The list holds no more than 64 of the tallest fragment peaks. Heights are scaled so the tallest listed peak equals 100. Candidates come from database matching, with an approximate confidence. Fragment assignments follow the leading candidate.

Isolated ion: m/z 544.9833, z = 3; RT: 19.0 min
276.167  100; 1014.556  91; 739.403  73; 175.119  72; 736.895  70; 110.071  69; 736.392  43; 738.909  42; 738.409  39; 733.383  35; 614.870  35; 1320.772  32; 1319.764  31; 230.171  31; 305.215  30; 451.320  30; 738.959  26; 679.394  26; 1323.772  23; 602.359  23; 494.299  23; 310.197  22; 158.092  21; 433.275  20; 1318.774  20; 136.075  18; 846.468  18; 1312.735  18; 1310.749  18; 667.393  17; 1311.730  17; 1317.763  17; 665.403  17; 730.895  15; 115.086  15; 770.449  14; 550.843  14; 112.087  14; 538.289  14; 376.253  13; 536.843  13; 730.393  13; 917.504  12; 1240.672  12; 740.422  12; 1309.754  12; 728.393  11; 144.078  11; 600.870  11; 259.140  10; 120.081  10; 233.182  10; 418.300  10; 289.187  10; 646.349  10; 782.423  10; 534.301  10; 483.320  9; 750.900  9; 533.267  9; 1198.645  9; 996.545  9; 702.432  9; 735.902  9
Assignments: y1 = 175.119, y2 = 276.167, y4 = 533.267, y5 = 646.349, y6 = 733.383, y7 = 846.468, y8 = 917.504, y9 = 1014.556, b1 = 376.253, b3++ = 310.197, b7++ = 494.299, b8++ = 550.843, b9++ = 614.870, b10++ = 679.394, y1-NH3 = 158.092, y2-NH3 = 259.140, y9-H2O = 996.545, y11-NH3 = 1240.672, b3-NH3 = 602.359, b5-NH3 = 770.449, immonium R-NH3 = 112.087, tag ion = 305.215
Sequence: (tmtpro)-ASRPALSLQETR
How sure: very high
Formula: C63[13C]7H122N20[15N]2O22 | Error: +0.1 ppm | Share of listed intensity explained: 40% | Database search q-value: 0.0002 | From protein: Mitogen-activated protein kinase kinase kinase 2 (MAP3K2, Q9Y2U5) | Neutral mass: 1631.928 Da | Order taken from the database: S2-R3

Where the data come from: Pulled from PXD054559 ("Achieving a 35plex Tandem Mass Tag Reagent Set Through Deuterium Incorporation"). The sample was obtained from Homo sapiens. Sample conditions: material: cells. Digestion: trypsin. Fragmented using HCD.